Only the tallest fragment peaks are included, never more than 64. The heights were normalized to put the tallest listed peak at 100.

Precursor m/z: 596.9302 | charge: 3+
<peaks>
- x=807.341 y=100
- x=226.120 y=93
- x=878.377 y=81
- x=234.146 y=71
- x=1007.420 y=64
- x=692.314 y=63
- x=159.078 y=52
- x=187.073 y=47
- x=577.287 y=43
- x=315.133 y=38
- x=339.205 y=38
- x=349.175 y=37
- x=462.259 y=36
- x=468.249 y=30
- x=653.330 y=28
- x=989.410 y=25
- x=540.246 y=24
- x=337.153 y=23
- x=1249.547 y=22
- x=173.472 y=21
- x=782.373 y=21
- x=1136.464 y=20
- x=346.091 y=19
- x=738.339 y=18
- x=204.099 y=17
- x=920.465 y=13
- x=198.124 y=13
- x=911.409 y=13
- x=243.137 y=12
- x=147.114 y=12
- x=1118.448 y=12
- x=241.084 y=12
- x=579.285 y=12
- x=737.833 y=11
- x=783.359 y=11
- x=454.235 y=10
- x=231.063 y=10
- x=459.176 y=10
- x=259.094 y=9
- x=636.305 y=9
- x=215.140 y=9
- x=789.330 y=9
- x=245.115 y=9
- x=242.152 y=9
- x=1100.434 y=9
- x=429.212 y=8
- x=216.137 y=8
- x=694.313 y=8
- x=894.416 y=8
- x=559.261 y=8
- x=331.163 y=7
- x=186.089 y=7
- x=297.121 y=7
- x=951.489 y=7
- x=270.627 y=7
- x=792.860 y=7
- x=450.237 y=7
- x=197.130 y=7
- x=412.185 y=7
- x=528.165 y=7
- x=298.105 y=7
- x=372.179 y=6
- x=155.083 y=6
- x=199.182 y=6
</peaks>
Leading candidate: DAQPQLEEADDDLDSK
Certainty: 99%
PTMs: none
Elemental formula: C72H113N19O34
Bond coverage: 14 of 15
Species: Mus musculus
Precursor neutral mass: 1787.769 Da
Order not fixed by the main ion series: D1-A2
What each peak is:
147.114: y1
159.078: a2
187.073: b2
198.124: int(QP-CO)
215.140: int(LE-CO)
216.137: y2-H2O
226.120: int(QP)
231.063: int(DD)
234.146: y2
241.084: int(EE-H2O)
242.152: int(QL)
243.137: int(LE)
259.094: int(EE)
297.121: b3-H2O
298.105: b3-NH3
315.133: b3
331.163: y3-H2O
339.205: int(PQL)
346.091: int(DDD)
349.175: y3
372.179: int(LEE)
412.185: b4
459.176: int(DDDL)
462.259: y4
468.249: int(PQLE)
540.246: b5
577.287: y5
636.305: b6-NH3
653.330: b6
692.314: y6
737.833: y13(2+)
738.339: y13(2+) M+1
782.373: b7
789.330: y7-H2O
792.860: y14-H2O(2+)
807.341: y7
878.377: y8
911.409: b8
989.410: y9-H2O
1007.420: y9
1118.448: y10-H2O
1136.464: y10
1249.547: y11

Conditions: Sample origin: Mus musculus. Experimental condition: material: CD4+ T cells. Protease used: trypsin. Instrument = Orbitrap Fusion.